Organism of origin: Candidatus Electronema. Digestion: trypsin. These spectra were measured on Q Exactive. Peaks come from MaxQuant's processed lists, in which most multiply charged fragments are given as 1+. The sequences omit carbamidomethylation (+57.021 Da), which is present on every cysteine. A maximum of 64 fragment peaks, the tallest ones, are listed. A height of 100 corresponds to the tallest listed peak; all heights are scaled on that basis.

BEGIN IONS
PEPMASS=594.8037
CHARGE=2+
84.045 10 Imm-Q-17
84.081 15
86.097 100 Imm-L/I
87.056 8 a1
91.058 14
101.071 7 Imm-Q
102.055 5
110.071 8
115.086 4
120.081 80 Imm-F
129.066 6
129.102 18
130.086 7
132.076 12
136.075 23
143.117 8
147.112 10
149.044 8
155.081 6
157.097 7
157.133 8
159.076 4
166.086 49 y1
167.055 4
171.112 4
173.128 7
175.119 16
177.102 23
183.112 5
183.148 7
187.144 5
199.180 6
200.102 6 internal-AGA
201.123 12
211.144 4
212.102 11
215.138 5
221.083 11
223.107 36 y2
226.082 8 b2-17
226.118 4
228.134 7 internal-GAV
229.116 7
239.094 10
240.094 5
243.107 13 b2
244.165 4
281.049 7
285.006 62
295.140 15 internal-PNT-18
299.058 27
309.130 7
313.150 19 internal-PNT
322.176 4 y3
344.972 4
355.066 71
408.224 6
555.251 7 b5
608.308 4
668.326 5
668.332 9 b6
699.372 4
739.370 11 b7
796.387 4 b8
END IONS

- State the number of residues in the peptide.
  Peptide length = 12 residues.

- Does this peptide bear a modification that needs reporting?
  No, nothing to report.

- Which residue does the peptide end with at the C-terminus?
  Phenylalanine, i.e. F.

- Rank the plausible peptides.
  NQPNTIAGAVGF (confident)

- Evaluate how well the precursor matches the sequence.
  The theoretical m/z is 594.8040, which gives an error of -0.5 ppm.